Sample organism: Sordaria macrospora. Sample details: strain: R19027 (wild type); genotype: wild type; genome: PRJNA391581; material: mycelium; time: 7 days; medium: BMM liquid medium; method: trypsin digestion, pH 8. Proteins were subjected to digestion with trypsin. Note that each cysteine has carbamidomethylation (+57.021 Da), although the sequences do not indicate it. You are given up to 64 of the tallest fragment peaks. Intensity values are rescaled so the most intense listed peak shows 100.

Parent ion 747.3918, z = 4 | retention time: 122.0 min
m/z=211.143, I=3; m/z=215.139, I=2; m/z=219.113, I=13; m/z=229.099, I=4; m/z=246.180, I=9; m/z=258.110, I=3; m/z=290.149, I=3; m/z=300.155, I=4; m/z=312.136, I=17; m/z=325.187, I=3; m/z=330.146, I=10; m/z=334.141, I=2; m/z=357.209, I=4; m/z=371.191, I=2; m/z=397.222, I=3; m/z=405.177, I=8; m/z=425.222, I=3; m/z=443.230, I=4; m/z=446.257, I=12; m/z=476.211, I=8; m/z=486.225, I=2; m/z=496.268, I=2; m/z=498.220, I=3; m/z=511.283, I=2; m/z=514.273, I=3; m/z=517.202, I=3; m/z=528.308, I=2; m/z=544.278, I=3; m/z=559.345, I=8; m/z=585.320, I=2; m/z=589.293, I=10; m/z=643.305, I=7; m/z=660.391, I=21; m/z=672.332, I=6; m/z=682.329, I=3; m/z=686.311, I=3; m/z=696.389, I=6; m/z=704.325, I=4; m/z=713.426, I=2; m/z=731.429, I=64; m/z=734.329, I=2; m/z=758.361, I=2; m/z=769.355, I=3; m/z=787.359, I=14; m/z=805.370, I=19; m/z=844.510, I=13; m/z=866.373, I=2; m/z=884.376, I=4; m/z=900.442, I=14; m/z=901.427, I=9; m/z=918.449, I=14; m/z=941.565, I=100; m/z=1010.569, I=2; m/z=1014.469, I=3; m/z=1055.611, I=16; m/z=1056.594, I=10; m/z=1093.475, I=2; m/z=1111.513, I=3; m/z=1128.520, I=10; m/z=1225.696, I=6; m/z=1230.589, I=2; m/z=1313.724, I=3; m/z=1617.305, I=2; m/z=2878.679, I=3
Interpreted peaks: 246.180 = y2, 446.257 = y4, 559.345 = y5, 660.391 = y6, 731.429 = y7, 844.510 = y8, 941.565 = y9, 1055.611 = y10, 528.308 = y10++, 1225.696 = y12, 219.113 = b2, 290.149 = b3, 405.177 = b4, 476.211 = b5, 589.293 = b6, 704.325 = b7, 805.370 = b8, 918.449 = b9, 357.209 = y3-H2O, 713.426 = y7-H2O, 686.311 = b7-H2O, 787.359 = b8-H2O, 900.442 = b9-H2O, 211.143 = int. IP, 215.139 = int. TI, 229.099 = int. PM, 258.110 = int. ADA, 300.155 = int. DAL, 312.136 = int. PMT-H2O, 325.187 = int. LNP, 330.146 = int. PMT, 334.141 = int. FAD, 371.191 = int. ADAL, 443.230 = int. TIPM
Peptide matches:
  AFADALDTIPMTLAENSGLNPIATLAEVK (prob. 99%)
Chemical formula: C132H216N32O44S; Mass error: +0.4 ppm; Source protein: T-complex protein 1 subunit epsilon (SMACR_06155, A0A8S8ZFU0); Order taken from the database: A1-F2, P10-S17, G18-L19, A26-E27, V28-K29